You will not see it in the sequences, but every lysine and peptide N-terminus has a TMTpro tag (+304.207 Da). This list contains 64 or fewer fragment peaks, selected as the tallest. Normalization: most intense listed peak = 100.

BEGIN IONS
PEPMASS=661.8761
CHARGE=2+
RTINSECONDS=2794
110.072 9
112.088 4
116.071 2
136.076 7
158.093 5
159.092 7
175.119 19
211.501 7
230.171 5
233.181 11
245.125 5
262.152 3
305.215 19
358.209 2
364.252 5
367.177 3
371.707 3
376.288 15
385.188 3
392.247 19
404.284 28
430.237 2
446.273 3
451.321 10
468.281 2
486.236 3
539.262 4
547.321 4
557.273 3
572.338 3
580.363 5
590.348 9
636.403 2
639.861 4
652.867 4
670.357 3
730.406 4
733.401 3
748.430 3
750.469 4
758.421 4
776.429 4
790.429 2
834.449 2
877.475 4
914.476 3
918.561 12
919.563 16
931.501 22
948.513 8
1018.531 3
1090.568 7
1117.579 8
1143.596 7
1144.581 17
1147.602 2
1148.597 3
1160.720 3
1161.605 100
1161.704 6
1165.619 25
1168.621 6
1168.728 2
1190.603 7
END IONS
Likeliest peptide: SPTWTALSR - almost certain
Mods: only the fixed ones; Chemical formula: C53[13C]7H96N14[15N]2O17; Monoisotopic mass: 1321.7315 Da; Explained intensity: 34%; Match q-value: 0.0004; Source protein: Sodium/potassium-transporting ATPase subunit alpha-2 (Atp1a2, Q6PIE5); Protein positions: 413-421; Organism: Mus musculus; Order taken from the database: none
What each peak is:
175.12 y1
262.15 y2
446.27 y4
547.32 y5
733.40 y6
834.45 y7
931.50 y8
392.25 b1
590.35 b3
776.43 b4
877.48 b5
948.51 b6
158.09 y1-NH3
245.13 y2-NH3
358.21 y3-NH3
914.48 y8-NH3
572.34 b3-H2O
758.42 b4-H2O
364.25 a1
748.43 a4
652.87 precursor-H2O 2+
367.18 internal-PTW-H2O
385.19 internal-PTW
486.24 internal-PTWT
557.27 internal-PTWTA
670.36 internal-PTWTAL
112.09 imm(R-NH3)
159.09 imm(W)
305.22 cleaved tag

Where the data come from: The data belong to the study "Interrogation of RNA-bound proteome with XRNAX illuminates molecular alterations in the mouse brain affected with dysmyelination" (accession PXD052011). The analysed material came from Mus musculus. The study used XRNAX RNA-protein interactome capture after UV crosslinking of mouse brain homogenates to profile RNA-bound proteins in dysmyelinated (shiverer) brain compared with wild type, alongside whole brain proteomics. Homogenization by cryo-pulverization or Dounce homogenization was also compared. Samples were TMT-multiplexed, so each run holds several conditions. Sample conditions: material: whole brain. The peptides come from proteins digested with trypsin. The instrument in this experiment was Q Exactive HF-X; ions were fragmented by HCD.